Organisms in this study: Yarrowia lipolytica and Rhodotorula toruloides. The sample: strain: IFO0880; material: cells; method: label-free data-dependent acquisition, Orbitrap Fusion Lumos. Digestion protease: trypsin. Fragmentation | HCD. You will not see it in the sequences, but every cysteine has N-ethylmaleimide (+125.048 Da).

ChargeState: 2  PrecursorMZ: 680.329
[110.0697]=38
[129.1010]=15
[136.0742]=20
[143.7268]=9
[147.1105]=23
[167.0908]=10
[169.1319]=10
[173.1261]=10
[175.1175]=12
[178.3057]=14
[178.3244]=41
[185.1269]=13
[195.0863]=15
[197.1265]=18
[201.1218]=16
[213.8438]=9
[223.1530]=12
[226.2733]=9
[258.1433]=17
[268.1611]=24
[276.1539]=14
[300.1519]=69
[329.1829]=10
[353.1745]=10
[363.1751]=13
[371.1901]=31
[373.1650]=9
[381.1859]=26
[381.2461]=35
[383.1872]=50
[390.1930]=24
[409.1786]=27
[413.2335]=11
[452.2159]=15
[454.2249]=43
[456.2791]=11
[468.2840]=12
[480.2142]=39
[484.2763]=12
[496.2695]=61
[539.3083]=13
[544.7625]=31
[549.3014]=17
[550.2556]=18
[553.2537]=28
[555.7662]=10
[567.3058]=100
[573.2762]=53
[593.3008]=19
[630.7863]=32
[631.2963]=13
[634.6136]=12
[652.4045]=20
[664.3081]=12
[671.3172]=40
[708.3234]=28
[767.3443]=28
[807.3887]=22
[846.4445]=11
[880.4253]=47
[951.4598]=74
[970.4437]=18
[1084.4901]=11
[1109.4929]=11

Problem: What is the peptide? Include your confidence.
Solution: VDGHAIDVYNEK
Probability correct: 0.99

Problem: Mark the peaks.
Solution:
  110.0697 imm(H)
  129.1010 y1-H2O
  136.0742 imm(Y)
  147.1105 y1
  167.0908 int(GH-CO)
  185.1269 int(AI)
  195.0863 int(GH)
  258.1433 y2-H2O
  276.1539 y2
  300.1519 int(AID)
  373.1650 y3-NH3
  390.1930 y3
  409.1786 b4
  452.2159 a5
  480.2142 b5
  544.7625 y9++
  553.2537 y4
  573.2762 y10++
  593.3008 b6
  630.7863 y11++
  671.3172 precursor-H2O++
  708.3234 b7
  767.3443 y6
  807.3887 b8
  880.4253 y7
  951.4598 y8
  970.4437 b9
  1084.4901 b10

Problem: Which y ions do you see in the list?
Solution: y1, y2, y3, y4, y6, y7, y8, y9, y10 and y11.

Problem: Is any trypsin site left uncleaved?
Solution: No, none.